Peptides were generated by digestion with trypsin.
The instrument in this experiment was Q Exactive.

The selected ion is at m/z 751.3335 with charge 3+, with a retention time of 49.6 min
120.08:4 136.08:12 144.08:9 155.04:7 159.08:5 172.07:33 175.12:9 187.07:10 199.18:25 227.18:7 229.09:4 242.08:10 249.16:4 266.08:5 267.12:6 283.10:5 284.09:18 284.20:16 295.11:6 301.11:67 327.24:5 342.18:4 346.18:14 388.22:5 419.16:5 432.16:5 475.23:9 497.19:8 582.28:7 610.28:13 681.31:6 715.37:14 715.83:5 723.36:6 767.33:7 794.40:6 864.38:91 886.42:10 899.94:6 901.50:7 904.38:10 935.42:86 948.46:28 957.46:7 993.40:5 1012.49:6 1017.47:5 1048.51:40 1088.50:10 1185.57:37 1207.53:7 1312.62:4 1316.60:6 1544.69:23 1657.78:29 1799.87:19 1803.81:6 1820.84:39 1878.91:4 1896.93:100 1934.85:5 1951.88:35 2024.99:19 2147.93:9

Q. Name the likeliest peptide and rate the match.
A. NGEMYLNNMHIAPYEEGNR - confident

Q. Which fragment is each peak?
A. 136.08 Imm-Y, 144.08 a2, 155.04 b2-NH3, 159.08 GE-CO internal, 172.07 b2, 175.12 y1, 187.07 GE internal, 229.09 NN internal, 267.12 MY-CO internal, 283.10 b3-H2O, 284.09 b3-NH3, 295.11 MY internal, 301.11 b3, 342.18 LNN internal, 346.18 y3, 432.16 b4, 475.23 y4, 497.19 NNMH internal, 715.83 y12++, 767.33 y6, 864.38 y7, 935.42 y8, 1048.51 y9, 1185.57 y10, 1316.60 y11, 1544.69 y13, 1657.78 y14, 1803.81 y15-NH3, 1820.84 y15, 1934.85 y16-NH3, 1951.88 y16

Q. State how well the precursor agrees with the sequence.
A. The calculated value is m/z 751.3335, and the resulting error is 0.0 ppm.